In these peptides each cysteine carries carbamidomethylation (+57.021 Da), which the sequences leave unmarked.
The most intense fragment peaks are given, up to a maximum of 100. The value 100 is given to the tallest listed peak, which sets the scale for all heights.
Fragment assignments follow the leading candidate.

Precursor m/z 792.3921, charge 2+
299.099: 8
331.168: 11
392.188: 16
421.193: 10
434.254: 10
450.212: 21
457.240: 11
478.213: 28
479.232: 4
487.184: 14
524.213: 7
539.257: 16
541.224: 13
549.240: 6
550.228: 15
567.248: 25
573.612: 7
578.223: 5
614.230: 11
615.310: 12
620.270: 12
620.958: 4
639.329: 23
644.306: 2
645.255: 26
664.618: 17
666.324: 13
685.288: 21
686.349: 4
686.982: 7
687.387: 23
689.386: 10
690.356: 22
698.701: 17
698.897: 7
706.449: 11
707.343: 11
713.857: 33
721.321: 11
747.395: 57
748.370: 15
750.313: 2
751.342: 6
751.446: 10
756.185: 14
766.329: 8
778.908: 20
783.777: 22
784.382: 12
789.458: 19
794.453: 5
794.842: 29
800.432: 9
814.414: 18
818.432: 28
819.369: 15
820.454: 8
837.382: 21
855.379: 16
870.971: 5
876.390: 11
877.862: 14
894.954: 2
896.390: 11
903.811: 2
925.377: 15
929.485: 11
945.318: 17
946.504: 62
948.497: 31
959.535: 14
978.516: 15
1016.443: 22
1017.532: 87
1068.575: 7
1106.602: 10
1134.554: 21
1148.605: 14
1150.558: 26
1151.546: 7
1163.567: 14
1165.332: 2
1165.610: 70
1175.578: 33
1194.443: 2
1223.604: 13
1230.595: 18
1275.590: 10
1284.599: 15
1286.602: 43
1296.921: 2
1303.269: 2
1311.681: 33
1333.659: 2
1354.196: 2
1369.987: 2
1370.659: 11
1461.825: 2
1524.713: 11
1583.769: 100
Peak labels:
1583.769  parent+
1017.532  y10+
946.504  y9+
747.395  y7+
1311.681  y12+
818.432  y8+
1150.558  b11+
567.248  b5+
837.382  b8+
539.257  a5+
550.228  b5-NH3+
819.369  b8-H2O+
748.370  y14-NH3++
620.270  b6-H2O+
929.485  y9-NH3+
800.432  y8-H2O+
549.240  b5-H2O+
Candidate peptides: {"ASNFFAQAEALMVGK": 0.80, "something else": 0.20}

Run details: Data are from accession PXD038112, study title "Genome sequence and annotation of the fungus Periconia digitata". Organism(s): Periconia digitata. Recorded for this sample: strain: Y3 (CNCM I-4278); material: mycelium. The protease here was trypsin. Measured on timsTOF Pro.